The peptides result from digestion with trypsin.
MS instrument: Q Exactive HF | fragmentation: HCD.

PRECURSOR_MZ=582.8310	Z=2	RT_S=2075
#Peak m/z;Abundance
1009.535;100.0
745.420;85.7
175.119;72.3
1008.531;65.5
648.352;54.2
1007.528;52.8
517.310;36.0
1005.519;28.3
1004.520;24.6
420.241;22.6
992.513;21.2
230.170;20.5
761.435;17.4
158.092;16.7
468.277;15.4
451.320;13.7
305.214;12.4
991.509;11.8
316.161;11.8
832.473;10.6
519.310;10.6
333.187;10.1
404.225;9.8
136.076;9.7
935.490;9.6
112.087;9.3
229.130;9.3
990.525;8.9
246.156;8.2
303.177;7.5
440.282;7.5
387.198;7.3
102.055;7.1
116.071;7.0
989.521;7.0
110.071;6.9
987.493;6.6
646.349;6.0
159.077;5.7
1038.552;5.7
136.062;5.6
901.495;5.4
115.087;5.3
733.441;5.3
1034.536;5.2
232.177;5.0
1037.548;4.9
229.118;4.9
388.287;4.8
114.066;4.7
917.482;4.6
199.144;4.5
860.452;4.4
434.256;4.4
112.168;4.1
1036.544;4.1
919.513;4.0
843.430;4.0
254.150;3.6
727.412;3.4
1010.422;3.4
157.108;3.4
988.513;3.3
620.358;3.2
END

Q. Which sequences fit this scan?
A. (tmtpro)-DVEIASAR
Assignment confidence: 99%

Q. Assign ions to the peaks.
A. 102.06: immonium E; 112.09: immonium R-NH3; 157.11: y1-H2O; 158.09: y1-NH3; 159.08: internal AS; 175.12: y1; 229.12: internal VE; 229.13: y2-NH3; 246.16: y2; 305.21: cleaved tag; 316.16: y3-NH3; 333.19: y3; 387.20: y4-NH3; 404.23: y4; 420.24: b1; 517.31: y5; 519.31: b2; 620.36: a3; 646.35: y6; 648.35: b3; 727.41: y7-H2O; 733.44: a4; 745.42: y7; 761.44: b4; 832.47: b5; 901.50: b6-H2O; 919.51: b6

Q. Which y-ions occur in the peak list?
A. y1, y2, y3, y4, y5, y6 and y7.

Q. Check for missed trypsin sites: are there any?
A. No, none.

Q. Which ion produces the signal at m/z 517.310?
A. The peak at m/z 517.310 is the ion y5, which here means the last 5 residues (IASAR), charge 1+.

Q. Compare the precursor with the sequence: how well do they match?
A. The theoretical value, m/z 582.8308, yields a relative error of +0.3 ppm.